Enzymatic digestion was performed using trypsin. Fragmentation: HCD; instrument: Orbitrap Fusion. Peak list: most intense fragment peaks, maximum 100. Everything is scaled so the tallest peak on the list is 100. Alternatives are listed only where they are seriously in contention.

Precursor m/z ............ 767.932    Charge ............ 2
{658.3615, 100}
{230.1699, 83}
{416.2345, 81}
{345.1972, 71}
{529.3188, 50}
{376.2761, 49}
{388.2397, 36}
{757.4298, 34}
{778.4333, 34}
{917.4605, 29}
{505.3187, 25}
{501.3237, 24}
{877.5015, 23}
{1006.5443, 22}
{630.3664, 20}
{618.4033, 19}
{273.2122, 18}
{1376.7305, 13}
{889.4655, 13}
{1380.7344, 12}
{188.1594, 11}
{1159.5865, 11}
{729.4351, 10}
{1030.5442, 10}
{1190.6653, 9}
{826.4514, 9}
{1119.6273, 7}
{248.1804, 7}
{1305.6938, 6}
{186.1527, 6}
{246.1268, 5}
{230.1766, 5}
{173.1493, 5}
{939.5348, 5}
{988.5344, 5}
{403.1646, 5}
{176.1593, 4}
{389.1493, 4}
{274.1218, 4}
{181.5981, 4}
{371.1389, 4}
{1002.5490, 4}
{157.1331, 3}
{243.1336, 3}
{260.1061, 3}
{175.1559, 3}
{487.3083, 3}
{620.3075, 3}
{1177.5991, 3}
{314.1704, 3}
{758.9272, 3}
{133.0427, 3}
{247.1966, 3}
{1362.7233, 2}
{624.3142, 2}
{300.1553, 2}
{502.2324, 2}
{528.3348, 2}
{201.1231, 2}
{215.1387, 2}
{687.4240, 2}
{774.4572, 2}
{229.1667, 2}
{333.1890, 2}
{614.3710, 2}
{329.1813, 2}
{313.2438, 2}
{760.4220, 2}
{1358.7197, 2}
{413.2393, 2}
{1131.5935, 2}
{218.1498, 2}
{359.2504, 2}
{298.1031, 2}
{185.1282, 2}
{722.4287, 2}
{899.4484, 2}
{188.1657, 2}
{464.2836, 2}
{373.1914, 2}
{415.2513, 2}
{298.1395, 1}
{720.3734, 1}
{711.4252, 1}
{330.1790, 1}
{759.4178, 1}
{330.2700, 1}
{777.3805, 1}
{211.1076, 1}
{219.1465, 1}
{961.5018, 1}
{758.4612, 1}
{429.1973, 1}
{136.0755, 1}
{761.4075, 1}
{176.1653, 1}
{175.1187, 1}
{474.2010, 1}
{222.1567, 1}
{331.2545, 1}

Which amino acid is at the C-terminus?
The residue is lysine (K).

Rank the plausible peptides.
[TMT6plex]-DAIEVC[Carbamidomethyl]LEK[TMT6plex]
How sure: 0.99

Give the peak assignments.
376.2761 is y1, 505.3187 is y2, 618.4033 is y3, 778.4333 is y4, 877.5015 is y5, 1006.5443 is y6, 1119.6273 is y7, 1190.6653 is y8, 345.1972 is b1, 416.2345 is b2, 529.3188 is b3, 658.3615 is b4, 757.4298 is b5, 917.4605 is b6, 1030.5442 is b7, 1159.5865 is b8, 359.2504 is y1-NH3, 487.3083 is y2-H2O, 760.4220 is y4-H2O, 761.4075 is y4-NH3, 988.5344 is y6-H2O, 899.4484 is b6-H2O, 388.2397 is a2, 501.3237 is a3, 630.3664 is a4, 729.4351 is a5, 889.4655 is a6, 1002.5490 is a7, 1131.5935 is a8, 758.9272 is precursor-H2O++, 759.4178 is precursor-NH3++, 157.1331 is int(AI-CO), 185.1282 is int(AI), 215.1387 is int(IE-CO), 243.1336 is int(IE), 246.1268 is int(C[Carbamidomethyl]L-CO), 260.1061 is int(VC[Carbamidomethyl]), 274.1218 is int(C[Carbamidomethyl]L), 314.1704 is int(AIE), 371.1389 is int(EVC[Carbamidomethyl]-H2O), 373.1914 is int(VC[Carbamidomethyl]L), 389.1493 is int(EVC[Carbamidomethyl]), 403.1646 is int(C[Carbamidomethyl]LE), 413.2393 is int(AIEV), 502.2324 is int(IEVC[Carbamidomethyl]), 133.0427 is immonium C(cam), 230.1699 is whole tag

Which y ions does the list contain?
y1, y2, y3, y4, y5, y6, y7 and y8.

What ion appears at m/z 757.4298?
The m/z 757.4298 peak is b5, meaning the first 5 residues (DAIEV), charge 1+.

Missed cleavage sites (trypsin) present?
The peptide contains none.

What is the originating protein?
DmX-like protein 1 (Dmxl1, A0A8I5ZU67), residues 1709 to 1717 (not unique: other genes encoding it, 1).